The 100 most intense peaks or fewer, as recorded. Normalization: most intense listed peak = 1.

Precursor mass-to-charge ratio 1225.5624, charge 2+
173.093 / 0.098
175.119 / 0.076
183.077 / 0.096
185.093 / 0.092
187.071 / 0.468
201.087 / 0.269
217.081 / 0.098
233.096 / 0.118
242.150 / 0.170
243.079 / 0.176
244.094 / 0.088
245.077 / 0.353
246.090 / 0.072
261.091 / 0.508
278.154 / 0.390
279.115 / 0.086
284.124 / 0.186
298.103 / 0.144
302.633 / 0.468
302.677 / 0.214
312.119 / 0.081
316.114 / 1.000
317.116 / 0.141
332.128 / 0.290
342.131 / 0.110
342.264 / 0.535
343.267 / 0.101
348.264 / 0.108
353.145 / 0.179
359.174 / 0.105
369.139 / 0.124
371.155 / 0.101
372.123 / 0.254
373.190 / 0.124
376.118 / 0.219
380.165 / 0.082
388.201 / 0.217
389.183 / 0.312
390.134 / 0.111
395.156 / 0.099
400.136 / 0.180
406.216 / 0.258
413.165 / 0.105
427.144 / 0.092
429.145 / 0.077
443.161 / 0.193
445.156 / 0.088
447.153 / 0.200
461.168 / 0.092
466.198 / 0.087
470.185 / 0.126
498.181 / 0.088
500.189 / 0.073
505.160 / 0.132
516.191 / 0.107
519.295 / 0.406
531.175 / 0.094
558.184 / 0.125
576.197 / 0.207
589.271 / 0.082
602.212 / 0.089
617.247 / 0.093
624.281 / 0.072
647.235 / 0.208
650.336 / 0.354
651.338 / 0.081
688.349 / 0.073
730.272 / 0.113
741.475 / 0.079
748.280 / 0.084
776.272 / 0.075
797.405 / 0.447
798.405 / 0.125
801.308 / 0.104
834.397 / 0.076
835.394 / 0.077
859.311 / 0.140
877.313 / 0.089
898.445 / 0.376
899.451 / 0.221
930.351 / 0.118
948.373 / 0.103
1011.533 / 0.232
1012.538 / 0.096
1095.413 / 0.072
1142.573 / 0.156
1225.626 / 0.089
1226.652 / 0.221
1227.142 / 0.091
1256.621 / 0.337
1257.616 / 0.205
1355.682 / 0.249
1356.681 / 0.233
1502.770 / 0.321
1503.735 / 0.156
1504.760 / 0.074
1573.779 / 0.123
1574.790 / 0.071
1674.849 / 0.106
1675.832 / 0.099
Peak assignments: 278.154 (y2), 406.216 (y3), 519.295 (y4), 650.336 (y5), 797.405 (y6), 898.445 (y7), 1011.533 (y8), 1142.573 (y9), 1256.621 (y10), 1355.682 (y11), 1502.770 (y12), 1573.779 (y13), 1674.849 (y14), 187.071 (b2), 316.114 (b3), 447.153 (b4), 576.197 (b5), 647.235 (b6), 776.272 (b7), 877.313 (b8), 948.373 (b9), 1095.413 (b10), 388.201 (y3-18), 389.183 (y3-17), 298.103 (b3-18), 429.145 (b4-18), 558.184 (b5-18), 859.311 (b8-18), 930.351 (b9-18), 748.280 (a7), 173.093 (internal-TA), 183.077 (internal-EA-18), 201.087 (internal-EA), 217.081 (internal-DE-28), 233.096 (internal-EM-28), 242.150 (internal-LQ), 243.079 (internal-EM-18), 245.077 (internal-DE), 246.090 (internal-NM), 261.091 (internal-EM), 279.115 (internal-FM), 332.128 (internal-MEA), 359.174 (internal-NML), 372.123 (internal-EME-18), 373.190 (internal-MLQ), 376.118 (internal-DEM), 380.165 (internal-TFM), 390.134 (internal-EME), 461.168 (internal-EMEA), 505.160 (internal-DEME), 317.116 (b3 M+1), 651.338 (y5 M+1), 798.405 (y6 M+1), 899.451 (y7 M+1), 1012.538 (y8 M+1), 1257.616 (y10 M+1), 1356.681 (y11 M+1), 1574.790 (y13 M+1)
Proposed peptide: ADEMEAETAFVNMLTFMLQMK
Assignment confidence: 0.99
Modified residues: none
Calculated mass: 2449.1038 Da
Precursor mass error: +2.6 ppm
Intensity explained: 69%
Backbone bonds with an ion: 18 of 20
Species: Echinococcus multilocularis
Neutral mass: 2449.110 Da
Residues whose order the peaks leave open: A1-D2, M20-K21

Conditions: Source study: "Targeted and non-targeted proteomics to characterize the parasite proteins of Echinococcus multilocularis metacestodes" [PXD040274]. In terms of species, the sample is from Echinococcus multilocularis. Conditions of this sample: material: metacestode vesicle tissue; method: nanoLC C18, Q Exactive, data-dependent label-free. The protease used was trypsin. Fragmentation method: HCD.